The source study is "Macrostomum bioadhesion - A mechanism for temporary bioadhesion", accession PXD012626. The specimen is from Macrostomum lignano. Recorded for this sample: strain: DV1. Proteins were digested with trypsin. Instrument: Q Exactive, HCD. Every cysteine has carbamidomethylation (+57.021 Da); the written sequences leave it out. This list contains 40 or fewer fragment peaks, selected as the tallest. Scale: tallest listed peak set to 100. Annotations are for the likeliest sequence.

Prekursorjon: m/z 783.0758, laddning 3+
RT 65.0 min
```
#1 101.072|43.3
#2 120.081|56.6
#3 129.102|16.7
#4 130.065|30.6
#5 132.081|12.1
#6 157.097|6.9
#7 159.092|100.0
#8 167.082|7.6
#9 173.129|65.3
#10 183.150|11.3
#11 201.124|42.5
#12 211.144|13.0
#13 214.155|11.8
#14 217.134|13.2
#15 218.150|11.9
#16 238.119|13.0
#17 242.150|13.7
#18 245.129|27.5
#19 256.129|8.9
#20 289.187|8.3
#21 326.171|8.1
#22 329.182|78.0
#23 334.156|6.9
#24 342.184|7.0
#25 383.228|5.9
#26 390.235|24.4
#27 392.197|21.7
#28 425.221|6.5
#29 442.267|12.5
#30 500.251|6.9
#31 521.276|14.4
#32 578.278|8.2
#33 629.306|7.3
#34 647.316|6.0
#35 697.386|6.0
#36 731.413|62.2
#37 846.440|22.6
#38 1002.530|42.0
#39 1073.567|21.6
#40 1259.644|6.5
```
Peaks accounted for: y2 +AK at 218.150, y3 +A at 289.187, y4 +T at 390.235, y5 +M at 521.276, y7 +PL at 731.413, y8 +D at 846.440, y10 +GV at 1002.530, y11 +A at 1073.567, y12 +W at 1259.644, b2 +SI at 201.124, b3 +Q at 329.182, b4 +L at 442.267, b7 +PSA at 697.386, y1-H2O at 129.102, a2 at 173.129, GV internal at 157.097, LP-CO internal at 183.150, LP internal at 211.144, IQ-CO internal at 214.155, PF-CO internal at 217.134, PSA-H2O internal at 238.119, IQ internal at 242.150, PF internal at 245.129, PSA internal at 256.129, DPL internal at 326.171, FW internal at 334.156, PLM internal at 342.184, PFF internal at 392.197, PSAPF internal at 500.251, PFFW internal at 578.278, PSAPFF internal at 647.316, imm(Q) at 101.072, imm(F) at 120.081, imm(W) at 159.092
Assignment: SIQLPSAPFFWAGVDPLMTAAK
P(correct): 99%
Competing matches: none
Mods: none
Elemental formula: C111H167N25O29S
Error: -1.1 ppm
Intensity explained: 92%
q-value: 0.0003
Precursor neutral mass: 2346.206 Da
Residues whose order the peaks leave open: S1-I2, P5-A7, P8-F10, G13-V14, P16-L17, A21-K22